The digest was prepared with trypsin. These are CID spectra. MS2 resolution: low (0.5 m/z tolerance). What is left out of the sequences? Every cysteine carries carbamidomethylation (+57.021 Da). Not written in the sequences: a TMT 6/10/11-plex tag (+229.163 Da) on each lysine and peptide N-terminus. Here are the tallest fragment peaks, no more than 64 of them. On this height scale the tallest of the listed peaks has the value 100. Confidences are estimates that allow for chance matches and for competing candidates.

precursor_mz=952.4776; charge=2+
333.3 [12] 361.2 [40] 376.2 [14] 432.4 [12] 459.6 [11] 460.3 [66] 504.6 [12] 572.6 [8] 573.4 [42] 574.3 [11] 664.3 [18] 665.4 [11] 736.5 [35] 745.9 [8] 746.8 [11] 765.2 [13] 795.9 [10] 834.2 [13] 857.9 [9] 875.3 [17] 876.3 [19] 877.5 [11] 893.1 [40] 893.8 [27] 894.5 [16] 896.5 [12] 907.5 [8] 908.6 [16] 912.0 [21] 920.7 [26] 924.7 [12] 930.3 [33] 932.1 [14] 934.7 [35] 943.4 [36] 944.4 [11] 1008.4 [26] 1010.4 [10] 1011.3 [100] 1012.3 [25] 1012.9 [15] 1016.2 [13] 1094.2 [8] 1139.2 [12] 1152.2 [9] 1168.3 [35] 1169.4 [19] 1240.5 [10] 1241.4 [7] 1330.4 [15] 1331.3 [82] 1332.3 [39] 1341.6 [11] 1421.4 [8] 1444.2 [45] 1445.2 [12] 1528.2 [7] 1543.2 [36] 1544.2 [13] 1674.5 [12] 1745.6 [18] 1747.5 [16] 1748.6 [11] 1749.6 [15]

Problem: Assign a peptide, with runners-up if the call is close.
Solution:
1) MVIYCDQTCQK [99%]

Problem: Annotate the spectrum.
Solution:
- 361.2: b1
- 376.2: y1
- 432.4: a2
- 460.3: b2
- 504.6: y6^2 or y2
- 573.4: b3
- 574.3: b3+i
- 664.3: y3
- 736.5: b4
- 765.2: y4
- 875.3: y5-18
- 876.3: y5-17
- 893.1: y5
- 896.5: b5
- 943.4: prec-18^2
- 1008.4: y6
- 1011.3: b6
- 1012.3: b6+i
- 1168.3: y7
- 1169.4: y7+i
- 1240.5: b8
- 1241.4: b8+i
- 1331.3: y8
- 1332.3: y8+i

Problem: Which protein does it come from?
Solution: Ankyrin repeat and MYND domain-containing protein 2 (ANKMY2, Q8IV38, Homo sapiens), residues 337 to 347 (shared; other genes: 1).

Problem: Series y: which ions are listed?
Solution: y1, y3, y4, y5, y6, y7 and y8.